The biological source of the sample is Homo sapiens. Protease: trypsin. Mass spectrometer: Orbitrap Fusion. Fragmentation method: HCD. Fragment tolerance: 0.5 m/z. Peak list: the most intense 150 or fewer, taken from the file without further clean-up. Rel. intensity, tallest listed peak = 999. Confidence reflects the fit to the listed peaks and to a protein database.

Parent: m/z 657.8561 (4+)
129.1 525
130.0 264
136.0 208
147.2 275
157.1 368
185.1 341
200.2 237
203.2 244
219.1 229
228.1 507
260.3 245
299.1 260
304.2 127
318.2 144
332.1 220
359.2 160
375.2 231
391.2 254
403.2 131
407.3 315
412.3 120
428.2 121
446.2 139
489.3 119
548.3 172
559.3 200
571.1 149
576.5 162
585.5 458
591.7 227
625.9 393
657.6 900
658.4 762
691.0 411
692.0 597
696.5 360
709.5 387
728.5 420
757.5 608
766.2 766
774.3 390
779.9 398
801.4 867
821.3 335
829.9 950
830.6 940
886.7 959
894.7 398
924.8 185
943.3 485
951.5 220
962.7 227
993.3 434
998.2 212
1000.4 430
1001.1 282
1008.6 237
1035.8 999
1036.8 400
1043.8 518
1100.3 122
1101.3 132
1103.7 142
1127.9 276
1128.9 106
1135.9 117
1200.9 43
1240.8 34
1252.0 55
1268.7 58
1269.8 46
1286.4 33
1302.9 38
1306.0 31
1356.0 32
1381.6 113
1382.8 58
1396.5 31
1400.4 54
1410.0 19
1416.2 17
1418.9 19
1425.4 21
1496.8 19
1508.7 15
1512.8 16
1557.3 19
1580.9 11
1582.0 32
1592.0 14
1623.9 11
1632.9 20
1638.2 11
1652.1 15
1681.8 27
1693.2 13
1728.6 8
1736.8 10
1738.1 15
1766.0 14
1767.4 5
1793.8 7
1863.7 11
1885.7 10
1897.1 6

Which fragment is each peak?
y1 at 147.2 | y2 at 260.3 | y3 at 391.2 | y11(2+) at 709.5 | y12(2+) at 766.2 | y13(2+) at 829.9 | y14(2+) at 886.7 | y14(3+) at 591.7 | y15(2+) at 943.3 | y16(2+) at 1000.4 | y17(2+) at 1035.8 | y17(3+) at 691.0 | y18(3+) at 728.5 | y19(2+) at 1127.9 | y20(2+) at 1200.9 | y20(3+) at 801.4 | b2 at 129.1 | b3 at 228.1 | b4 at 375.2 | b5 at 446.2 | b6 at 559.3 | b15 at 1632.9 | b5-H2O at 428.2 | a3 at 200.2 | imm. Y at 136.0

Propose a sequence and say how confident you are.
AGVM(+15.99)ALANLLQIQRHDDYLVMLK
Probability correct: 99%

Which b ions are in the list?
b2, b3, b4, b5, b6 and b15.

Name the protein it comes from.
RNA transcription, translation and transport factor protein (RTRAF, Q9Y224), residues 132 to 154.